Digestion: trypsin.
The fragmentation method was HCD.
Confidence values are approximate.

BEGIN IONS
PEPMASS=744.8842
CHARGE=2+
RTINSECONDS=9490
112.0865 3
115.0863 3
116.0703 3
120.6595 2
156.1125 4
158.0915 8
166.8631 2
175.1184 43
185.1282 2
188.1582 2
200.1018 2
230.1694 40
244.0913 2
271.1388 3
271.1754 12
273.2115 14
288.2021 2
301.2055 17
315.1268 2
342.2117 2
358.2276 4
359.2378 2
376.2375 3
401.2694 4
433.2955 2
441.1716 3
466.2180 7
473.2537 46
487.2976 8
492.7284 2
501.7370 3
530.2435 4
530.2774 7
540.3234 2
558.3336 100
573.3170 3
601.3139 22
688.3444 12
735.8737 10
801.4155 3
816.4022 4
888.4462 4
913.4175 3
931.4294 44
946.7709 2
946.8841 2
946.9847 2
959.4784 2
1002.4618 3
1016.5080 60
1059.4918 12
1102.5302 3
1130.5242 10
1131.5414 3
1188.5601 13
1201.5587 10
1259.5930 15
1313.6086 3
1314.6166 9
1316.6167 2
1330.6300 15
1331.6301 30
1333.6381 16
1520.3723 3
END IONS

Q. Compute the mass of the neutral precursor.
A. The calculation (m/z − 1.00728) × 2 returns 1487.754 Da.

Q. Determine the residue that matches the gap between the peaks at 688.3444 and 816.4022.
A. Observed 128.0578, residue mass 128.0586, matched to glutamine (Q).

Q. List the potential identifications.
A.
* (+229.16)-AGDGASQDAGAALR (prob. 99%)

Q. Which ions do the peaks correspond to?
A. y1 at 175.12; y2 at 288.20; y3 at 359.24; y5 at 487.30; y6 at 558.33; y8 at 801.42; y9 at 888.45; y10 at 959.48; y11 at 1016.51; y12 at 1131.54; y13 at 1188.56; b1 at 301.21; b2 at 358.23; b3 at 473.25; b4 at 530.28; b5 at 601.31; b6 at 688.34; b7 at 816.40; b8 at 931.43; b9 at 1002.46; b10 at 1059.49; b11 at 1130.52; b12 at 1201.56; y1-NH3 at 158.09; y2-NH3 at 271.18; y3-NH3 at 342.21; b8-H2O at 913.42; a1 at 273.21; a5 at 573.32; a11 at 1102.53; precursor-H2O^2 at 735.87; int AL at 185.13; int AGA at 200.10; int QD at 244.09; int AGAA at 271.14; int QDA at 315.13; imm(R-NH3) at 112.09; cleaved tag at 230.17